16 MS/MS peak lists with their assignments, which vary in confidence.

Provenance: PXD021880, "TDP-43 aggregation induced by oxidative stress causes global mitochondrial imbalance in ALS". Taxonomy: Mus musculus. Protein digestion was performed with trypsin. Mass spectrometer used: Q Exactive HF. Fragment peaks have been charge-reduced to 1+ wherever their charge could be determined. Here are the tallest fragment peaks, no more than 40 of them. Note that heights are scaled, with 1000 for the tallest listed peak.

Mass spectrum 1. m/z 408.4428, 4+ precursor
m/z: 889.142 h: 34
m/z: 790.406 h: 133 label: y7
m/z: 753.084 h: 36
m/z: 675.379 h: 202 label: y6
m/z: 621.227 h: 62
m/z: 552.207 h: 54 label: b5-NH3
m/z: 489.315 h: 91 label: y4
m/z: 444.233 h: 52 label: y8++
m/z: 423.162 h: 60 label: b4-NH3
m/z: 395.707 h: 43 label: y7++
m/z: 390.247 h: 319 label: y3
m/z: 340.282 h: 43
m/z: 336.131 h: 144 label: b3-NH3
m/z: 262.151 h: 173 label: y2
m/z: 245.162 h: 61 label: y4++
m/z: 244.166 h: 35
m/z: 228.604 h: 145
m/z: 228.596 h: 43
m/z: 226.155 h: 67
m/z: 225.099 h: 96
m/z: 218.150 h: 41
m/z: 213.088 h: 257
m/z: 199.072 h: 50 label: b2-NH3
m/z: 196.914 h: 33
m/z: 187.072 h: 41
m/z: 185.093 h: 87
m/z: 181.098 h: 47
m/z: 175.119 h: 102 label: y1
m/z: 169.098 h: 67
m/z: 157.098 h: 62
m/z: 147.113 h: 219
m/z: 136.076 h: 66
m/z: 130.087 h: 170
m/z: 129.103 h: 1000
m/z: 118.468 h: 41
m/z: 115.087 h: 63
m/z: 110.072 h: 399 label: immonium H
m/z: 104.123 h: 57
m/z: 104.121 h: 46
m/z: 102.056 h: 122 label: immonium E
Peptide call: QSHSESSPDGEVKSR isolated at M+1
P(correct): 0.99

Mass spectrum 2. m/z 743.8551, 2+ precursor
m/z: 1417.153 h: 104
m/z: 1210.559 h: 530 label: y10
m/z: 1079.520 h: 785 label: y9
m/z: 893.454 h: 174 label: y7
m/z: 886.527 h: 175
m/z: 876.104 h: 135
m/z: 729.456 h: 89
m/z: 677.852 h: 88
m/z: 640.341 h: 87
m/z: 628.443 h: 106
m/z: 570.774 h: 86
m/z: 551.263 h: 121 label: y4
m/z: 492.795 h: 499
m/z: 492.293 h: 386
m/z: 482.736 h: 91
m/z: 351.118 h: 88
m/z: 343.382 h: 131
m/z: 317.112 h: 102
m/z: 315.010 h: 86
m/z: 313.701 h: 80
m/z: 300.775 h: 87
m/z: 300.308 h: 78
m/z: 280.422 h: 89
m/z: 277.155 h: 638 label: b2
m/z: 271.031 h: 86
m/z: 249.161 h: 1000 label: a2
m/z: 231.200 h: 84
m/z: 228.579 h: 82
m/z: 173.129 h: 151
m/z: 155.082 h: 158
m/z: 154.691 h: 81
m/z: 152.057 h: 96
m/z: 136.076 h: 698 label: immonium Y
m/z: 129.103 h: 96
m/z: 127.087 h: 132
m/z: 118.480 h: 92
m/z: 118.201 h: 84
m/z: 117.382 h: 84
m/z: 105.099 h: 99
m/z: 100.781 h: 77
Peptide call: YLMGETQLC(+57.02)TTR(+14.02)
P(correct): 0.40

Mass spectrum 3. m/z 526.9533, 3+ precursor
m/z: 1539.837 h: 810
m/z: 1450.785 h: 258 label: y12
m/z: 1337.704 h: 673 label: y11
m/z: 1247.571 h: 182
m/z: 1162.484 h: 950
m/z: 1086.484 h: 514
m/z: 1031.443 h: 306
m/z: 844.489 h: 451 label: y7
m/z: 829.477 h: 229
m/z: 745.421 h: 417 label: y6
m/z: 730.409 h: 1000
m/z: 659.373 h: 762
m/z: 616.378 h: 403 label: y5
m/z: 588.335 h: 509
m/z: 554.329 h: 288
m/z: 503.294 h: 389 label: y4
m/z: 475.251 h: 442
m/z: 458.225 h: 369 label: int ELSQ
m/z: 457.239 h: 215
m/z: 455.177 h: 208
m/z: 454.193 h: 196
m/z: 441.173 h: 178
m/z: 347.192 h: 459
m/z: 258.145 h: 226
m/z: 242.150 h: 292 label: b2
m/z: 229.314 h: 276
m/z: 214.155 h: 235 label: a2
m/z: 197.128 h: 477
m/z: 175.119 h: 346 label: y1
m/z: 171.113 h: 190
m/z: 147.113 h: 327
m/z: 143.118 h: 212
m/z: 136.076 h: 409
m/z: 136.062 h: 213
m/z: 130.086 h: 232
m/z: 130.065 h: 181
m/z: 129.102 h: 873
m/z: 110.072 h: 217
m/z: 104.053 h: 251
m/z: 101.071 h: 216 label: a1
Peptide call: QLDDLKVELSQLR with a sodium ion in place of a proton (+21.982 Da) (unlocalised)
P(correct): 0.90

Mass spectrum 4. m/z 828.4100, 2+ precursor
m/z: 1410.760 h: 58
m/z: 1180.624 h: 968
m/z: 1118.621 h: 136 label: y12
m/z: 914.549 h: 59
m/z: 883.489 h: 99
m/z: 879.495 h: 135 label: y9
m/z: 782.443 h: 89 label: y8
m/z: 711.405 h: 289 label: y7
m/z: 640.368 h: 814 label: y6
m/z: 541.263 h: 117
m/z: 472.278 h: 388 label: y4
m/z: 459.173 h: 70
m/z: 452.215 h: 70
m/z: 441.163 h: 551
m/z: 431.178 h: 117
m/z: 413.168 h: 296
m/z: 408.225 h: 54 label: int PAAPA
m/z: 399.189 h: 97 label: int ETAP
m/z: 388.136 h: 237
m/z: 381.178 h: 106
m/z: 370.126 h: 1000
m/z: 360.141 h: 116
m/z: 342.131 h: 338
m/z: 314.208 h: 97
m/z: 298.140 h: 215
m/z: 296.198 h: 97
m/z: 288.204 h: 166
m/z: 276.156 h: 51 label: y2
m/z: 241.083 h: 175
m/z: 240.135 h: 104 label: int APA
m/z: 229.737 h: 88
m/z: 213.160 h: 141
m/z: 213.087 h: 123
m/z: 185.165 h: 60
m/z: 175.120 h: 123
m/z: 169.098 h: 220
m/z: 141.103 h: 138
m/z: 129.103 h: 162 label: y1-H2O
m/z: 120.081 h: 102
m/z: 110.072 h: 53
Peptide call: M(+15.99)SETAPAAPAAPAPVEK isolated at M+2
P(correct): 0.90

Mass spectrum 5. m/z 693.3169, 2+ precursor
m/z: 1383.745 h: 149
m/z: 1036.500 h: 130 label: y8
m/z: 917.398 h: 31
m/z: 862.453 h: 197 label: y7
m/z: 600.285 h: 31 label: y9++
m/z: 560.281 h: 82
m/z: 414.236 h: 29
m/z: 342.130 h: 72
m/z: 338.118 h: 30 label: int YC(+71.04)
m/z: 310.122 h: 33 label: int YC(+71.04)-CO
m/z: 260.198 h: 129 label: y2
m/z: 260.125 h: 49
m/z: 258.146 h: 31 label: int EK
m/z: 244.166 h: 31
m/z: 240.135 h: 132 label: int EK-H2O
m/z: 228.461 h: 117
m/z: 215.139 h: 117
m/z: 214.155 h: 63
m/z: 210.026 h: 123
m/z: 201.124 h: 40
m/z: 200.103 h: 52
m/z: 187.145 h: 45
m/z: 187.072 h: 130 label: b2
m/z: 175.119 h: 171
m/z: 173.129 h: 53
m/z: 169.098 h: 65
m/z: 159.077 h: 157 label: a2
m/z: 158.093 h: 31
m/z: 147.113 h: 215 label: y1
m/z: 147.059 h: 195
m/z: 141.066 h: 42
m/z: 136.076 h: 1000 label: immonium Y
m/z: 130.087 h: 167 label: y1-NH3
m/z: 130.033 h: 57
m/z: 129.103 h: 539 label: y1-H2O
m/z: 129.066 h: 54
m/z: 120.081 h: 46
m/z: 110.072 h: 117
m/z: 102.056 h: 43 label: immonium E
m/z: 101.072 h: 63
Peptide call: DAYC(+71.04)SEEKELK
P(correct): 0.90

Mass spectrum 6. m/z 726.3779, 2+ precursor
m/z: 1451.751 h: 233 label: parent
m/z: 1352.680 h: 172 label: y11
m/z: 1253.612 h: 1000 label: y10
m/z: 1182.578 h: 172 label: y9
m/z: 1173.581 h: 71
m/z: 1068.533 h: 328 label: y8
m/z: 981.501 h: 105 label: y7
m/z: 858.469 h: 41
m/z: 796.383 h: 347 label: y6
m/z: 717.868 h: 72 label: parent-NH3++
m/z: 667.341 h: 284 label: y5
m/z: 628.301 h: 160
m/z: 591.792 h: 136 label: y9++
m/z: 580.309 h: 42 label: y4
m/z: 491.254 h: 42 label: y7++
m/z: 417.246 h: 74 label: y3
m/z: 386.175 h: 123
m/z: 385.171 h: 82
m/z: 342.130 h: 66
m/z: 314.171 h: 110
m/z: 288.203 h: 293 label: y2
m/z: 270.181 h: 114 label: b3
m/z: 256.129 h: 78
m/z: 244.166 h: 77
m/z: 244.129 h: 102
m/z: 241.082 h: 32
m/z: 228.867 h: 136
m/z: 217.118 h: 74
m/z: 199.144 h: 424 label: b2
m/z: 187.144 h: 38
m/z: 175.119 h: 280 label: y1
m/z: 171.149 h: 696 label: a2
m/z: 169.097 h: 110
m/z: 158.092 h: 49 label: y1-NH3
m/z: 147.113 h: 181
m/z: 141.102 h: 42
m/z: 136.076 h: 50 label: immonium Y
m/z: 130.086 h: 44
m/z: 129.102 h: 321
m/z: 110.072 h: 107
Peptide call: VVANSK(+57.02)ESYELR
P(correct): 0.90

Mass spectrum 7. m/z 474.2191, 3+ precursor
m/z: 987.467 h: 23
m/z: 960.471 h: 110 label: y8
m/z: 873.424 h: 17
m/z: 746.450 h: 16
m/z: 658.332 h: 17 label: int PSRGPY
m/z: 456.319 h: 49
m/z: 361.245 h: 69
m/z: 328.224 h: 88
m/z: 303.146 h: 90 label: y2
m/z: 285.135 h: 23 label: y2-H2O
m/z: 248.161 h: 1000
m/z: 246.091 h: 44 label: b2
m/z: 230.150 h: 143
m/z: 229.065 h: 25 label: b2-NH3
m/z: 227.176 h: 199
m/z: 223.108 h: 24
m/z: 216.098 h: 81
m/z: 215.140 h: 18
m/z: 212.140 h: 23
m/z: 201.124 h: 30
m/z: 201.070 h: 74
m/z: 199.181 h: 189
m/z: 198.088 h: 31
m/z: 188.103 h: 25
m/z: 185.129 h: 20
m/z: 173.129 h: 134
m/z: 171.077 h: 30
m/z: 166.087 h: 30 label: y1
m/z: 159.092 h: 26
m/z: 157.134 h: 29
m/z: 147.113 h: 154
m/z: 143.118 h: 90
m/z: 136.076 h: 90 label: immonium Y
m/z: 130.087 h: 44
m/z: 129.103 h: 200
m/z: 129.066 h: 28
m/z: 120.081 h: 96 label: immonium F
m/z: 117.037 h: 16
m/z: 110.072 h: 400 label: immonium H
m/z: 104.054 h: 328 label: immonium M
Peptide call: MNTNPSRGPYHF
P(correct): 0.80

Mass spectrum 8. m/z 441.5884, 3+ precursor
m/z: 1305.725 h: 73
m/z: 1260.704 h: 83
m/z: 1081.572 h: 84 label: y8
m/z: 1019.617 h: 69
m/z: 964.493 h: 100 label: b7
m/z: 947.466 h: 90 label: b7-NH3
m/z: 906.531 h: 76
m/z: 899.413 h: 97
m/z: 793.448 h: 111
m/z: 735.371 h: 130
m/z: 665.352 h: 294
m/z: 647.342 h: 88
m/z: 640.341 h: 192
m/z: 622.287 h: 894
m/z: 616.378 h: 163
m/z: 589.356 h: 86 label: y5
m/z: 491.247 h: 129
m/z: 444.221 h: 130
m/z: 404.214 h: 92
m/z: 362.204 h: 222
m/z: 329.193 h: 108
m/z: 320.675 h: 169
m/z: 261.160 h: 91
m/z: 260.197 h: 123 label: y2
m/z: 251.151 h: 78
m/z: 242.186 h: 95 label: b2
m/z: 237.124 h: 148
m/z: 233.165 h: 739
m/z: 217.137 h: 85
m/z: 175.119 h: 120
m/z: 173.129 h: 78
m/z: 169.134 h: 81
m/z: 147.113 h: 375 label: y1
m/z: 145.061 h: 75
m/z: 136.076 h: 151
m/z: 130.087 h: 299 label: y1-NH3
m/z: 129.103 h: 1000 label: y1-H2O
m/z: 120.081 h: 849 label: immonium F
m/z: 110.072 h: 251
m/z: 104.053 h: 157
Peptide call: KIC(+57.02)K(+57.02)FTEVLK
P(correct): 0.30
Runners-up: KIC(+57.02)KFTE(+57.02)VLK, 0.25

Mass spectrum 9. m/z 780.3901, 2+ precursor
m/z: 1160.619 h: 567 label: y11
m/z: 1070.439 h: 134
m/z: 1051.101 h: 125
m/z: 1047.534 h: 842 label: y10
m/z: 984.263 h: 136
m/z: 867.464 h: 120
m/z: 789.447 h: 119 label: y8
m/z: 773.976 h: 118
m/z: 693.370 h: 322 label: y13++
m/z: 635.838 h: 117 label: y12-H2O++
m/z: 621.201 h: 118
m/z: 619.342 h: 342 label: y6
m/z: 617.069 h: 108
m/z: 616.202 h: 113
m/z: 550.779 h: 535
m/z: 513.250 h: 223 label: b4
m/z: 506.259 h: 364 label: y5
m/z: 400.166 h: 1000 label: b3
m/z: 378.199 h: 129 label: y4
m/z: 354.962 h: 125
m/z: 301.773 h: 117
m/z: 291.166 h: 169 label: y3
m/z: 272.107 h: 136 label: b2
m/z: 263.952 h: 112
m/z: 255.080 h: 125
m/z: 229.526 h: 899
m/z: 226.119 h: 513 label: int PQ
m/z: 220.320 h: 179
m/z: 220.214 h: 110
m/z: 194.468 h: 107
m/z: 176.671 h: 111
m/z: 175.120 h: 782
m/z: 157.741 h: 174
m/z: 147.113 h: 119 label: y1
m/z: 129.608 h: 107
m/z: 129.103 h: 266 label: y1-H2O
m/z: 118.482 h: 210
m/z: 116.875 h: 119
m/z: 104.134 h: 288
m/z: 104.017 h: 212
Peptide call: C(+71.04)PQIEEAVIQSGSK
P(correct): 0.90

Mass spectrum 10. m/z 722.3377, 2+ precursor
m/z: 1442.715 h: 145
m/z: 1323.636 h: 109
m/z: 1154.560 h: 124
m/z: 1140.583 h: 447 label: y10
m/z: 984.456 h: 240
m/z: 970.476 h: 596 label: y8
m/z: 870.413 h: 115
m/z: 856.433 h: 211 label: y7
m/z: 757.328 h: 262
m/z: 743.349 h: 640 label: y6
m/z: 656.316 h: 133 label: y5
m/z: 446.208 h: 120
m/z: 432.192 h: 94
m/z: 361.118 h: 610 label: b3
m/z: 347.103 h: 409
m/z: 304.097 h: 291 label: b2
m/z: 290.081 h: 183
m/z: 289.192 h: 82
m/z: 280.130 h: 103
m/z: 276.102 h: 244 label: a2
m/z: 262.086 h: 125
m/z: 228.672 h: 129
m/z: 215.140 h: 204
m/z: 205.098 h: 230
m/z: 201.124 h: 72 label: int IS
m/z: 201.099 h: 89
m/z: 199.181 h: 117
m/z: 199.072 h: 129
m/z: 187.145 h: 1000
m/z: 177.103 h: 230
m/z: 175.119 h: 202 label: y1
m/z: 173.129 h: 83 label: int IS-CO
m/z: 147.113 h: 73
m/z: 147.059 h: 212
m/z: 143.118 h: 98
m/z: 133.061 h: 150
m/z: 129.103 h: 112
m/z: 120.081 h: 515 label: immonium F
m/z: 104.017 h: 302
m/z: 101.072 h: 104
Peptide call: C(+57.02)E(+14.02)GINISGNFYR
P(correct): 0.90

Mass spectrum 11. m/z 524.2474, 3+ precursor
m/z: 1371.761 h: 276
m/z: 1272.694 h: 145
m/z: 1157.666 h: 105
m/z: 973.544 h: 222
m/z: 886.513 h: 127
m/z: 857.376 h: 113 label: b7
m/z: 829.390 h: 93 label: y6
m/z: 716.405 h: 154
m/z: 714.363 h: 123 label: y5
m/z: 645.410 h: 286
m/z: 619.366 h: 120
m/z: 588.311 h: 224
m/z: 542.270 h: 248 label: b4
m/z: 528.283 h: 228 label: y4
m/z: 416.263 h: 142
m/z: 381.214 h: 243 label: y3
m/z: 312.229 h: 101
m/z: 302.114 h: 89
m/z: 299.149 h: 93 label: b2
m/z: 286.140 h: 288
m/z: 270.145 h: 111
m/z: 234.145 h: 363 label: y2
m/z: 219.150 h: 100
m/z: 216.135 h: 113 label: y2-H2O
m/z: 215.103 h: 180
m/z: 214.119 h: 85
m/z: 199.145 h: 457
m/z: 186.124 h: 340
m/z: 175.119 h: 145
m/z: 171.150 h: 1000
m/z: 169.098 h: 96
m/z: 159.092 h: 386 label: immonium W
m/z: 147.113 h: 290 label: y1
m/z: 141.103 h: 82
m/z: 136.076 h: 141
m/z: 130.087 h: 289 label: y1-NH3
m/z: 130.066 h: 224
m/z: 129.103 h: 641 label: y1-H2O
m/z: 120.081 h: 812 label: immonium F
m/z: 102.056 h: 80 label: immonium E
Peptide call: (+27.99)-NRKDAEDWFFSK
P(correct): 0.65
Runners-up: NRK(+27.99)DAEDWFFSK, 0.10

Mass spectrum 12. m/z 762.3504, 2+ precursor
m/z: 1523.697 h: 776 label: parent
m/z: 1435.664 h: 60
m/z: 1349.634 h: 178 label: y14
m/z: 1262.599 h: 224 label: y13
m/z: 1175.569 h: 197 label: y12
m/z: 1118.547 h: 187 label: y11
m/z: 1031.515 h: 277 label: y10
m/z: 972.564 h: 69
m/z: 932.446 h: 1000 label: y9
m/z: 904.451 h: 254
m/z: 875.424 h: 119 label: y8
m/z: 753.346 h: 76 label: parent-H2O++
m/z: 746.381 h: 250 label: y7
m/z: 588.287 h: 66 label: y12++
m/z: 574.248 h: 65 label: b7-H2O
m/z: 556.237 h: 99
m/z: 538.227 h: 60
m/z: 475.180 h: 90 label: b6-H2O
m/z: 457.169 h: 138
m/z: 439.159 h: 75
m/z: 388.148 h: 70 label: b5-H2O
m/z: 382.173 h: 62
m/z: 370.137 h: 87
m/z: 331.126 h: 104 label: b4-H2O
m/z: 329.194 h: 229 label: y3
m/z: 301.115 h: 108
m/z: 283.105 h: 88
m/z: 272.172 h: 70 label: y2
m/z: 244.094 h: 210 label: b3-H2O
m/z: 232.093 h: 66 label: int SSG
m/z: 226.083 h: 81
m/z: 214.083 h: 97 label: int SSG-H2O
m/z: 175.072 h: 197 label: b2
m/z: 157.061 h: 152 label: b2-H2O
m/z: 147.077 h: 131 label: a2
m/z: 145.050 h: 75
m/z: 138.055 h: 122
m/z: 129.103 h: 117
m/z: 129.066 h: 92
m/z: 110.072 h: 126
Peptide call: SSSSGSVGESSSK(+27.99)GPR
P(correct): 0.70
Runners-up: SSSSGSVGESS(+27.99)SKGPR, 0.05; SSSSGSVGES(+27.99)SSKGPR, 0.05; SSSSGSVGESSS(+27.99)KGPR, 0.05

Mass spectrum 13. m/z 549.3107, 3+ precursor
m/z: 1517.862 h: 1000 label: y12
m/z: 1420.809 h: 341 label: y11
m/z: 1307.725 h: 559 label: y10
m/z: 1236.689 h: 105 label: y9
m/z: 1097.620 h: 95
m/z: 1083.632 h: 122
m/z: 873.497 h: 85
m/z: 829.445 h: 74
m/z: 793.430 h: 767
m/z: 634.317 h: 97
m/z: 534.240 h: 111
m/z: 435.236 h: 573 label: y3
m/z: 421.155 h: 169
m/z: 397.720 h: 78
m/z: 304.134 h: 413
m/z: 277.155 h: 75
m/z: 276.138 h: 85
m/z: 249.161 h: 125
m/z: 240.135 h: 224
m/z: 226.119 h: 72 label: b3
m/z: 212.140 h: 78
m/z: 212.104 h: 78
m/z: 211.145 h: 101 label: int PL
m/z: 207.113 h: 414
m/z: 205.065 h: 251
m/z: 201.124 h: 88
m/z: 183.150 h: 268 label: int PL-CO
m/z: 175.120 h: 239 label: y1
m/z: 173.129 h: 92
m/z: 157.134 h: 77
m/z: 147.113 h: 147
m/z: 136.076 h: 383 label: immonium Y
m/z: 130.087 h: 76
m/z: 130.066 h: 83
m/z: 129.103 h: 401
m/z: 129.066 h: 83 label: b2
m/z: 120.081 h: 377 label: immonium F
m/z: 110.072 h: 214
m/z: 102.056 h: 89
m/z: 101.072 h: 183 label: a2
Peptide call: GAPLAK(+57.02)VVFRDPYR
P(correct): 0.20
Runners-up: GAPLAKVVFRD(+57.02)PYR, 0.20

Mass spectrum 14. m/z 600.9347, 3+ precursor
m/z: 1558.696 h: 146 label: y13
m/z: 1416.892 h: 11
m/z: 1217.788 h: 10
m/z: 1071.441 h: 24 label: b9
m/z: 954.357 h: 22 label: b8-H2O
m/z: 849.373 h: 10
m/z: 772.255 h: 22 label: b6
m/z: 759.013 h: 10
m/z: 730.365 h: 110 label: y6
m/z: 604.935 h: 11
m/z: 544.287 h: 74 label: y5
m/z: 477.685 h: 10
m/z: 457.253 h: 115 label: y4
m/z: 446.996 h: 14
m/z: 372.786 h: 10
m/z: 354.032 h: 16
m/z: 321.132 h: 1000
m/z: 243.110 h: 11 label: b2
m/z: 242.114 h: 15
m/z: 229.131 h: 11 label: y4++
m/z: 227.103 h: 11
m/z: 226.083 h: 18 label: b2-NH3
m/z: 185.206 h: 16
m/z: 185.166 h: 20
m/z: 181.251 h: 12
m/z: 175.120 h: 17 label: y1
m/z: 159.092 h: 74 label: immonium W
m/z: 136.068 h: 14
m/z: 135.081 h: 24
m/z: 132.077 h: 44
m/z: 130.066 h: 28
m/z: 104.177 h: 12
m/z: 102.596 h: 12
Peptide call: NQYDNDVTVWSPQGR with a sodium ion in place of a proton (+21.982 Da) (unlocalised)
P(correct): 0.40

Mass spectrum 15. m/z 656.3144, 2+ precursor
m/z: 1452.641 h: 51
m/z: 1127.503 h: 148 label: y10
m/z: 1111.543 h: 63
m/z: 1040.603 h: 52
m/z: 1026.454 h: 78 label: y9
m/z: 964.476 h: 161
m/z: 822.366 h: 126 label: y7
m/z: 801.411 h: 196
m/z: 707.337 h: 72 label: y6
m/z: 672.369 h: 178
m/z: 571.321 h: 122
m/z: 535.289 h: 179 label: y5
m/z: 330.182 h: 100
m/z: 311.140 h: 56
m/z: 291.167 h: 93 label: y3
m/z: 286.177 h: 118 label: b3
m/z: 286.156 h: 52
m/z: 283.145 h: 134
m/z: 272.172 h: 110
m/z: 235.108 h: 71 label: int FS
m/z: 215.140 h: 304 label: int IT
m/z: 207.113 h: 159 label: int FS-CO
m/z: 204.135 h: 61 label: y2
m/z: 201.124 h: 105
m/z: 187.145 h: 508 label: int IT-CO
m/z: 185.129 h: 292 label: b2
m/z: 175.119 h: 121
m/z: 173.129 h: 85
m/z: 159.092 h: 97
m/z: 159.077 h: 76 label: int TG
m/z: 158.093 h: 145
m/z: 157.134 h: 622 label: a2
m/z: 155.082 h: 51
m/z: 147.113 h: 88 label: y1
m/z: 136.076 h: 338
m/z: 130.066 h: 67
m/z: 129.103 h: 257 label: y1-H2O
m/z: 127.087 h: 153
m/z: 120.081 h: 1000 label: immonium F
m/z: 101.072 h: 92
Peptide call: AITGFDD(+57.02)PFSGK
P(correct): 0.70

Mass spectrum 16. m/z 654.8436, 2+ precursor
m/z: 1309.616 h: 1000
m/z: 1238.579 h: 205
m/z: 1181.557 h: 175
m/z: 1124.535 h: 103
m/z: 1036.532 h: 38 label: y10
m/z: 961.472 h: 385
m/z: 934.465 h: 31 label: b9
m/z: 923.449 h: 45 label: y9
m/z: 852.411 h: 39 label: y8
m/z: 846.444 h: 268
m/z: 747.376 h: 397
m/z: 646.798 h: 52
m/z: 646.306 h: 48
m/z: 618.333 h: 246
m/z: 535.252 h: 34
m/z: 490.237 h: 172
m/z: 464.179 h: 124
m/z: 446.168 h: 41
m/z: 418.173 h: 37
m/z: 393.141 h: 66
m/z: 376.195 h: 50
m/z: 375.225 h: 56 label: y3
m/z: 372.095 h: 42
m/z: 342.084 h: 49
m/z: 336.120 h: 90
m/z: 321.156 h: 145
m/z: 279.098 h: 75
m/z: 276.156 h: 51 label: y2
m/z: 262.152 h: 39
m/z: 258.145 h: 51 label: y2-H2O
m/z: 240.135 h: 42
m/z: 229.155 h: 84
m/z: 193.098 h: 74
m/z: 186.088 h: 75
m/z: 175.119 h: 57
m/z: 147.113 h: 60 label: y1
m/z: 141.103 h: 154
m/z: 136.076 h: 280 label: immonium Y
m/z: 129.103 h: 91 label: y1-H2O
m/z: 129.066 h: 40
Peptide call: K(+57.02)SLAAAGYDVEK
P(correct): 0.35